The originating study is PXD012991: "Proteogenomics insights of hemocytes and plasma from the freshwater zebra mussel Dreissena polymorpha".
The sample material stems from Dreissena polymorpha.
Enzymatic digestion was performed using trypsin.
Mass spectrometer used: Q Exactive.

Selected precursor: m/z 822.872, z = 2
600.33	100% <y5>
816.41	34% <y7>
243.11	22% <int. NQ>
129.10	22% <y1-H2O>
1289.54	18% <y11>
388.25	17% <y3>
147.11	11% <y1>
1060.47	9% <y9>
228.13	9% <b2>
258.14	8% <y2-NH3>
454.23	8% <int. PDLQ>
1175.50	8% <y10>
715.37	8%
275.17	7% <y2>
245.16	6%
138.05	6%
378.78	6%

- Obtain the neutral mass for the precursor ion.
  (m/z − 1.00728) × 2 = 1643.729 Da.

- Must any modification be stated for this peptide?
  No, nothing to report.

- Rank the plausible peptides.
  * INQNDDETDPDLQK [0.99]

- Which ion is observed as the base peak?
  m/z 600.33 is y5: the last 5 residues (PDLQK), charge 1+.

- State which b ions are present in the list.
  b2.

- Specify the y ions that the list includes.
  y1, y2, y3, y5, y7, y9, y10 and y11.

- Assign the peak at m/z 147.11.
  At m/z 147.11 the ion is y1, which denotes the last residue (K), charge 1+.